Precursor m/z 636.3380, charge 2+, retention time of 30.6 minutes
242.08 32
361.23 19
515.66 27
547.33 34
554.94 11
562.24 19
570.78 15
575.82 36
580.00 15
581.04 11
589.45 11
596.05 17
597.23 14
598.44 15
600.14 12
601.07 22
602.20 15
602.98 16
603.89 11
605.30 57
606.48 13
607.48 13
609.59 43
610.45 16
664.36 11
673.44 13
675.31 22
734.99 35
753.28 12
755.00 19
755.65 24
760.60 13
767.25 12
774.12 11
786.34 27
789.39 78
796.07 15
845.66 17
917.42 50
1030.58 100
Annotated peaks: 242.08 is b2 | 361.23 is y3 | 547.33 is y4 | 580.00 is y9++ | 675.31 is y5 | 789.39 is y6 | 917.42 is y7 | 1030.58 is y8
Proposed peptide: LQLQNQE(+57.02)SVR
ID confidence: good, 90%
Precursor error: -1.2 ppm
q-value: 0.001
Neutral mass: 1270.661 Da
Order not shown by the fragments: S8-R10

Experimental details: Species in the dataset: Mus musculus and Rattus norvegicus. Sample conditions: material: brain membrane fraction; treatment: affinity purification with anti-RTN4R; method: Orbitrap Elite, CID top10. Protease: trypsin. Fragment tolerance: 0.5 m/z.